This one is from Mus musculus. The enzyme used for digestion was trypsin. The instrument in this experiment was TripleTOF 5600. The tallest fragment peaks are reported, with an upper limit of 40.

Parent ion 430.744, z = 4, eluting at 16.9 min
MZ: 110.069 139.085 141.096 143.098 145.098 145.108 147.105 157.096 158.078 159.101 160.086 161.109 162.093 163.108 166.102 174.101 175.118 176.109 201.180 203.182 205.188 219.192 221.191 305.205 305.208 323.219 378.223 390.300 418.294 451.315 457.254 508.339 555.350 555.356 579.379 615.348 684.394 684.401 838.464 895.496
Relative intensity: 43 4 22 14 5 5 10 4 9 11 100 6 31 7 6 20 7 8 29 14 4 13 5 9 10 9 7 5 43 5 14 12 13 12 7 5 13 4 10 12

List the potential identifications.
(+304.21)-IHEATGMPAGK(+304.21) (confidence 99%)

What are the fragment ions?
110.069 imm H | 378.223 b_4(2+) | 390.300 a_1 | 418.294 b_1 | 451.315 y_1 | 457.254 b_6(2+) | 508.339 y_2 | 555.356 b_2 | 579.379 y_3 | 684.401 b_3 | 838.464 b_5-H2O | 895.496 b_6-H2O

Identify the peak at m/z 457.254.
m/z 457.254, ion b_6(2+), the first 6 residues (IHEATG), charge 2+.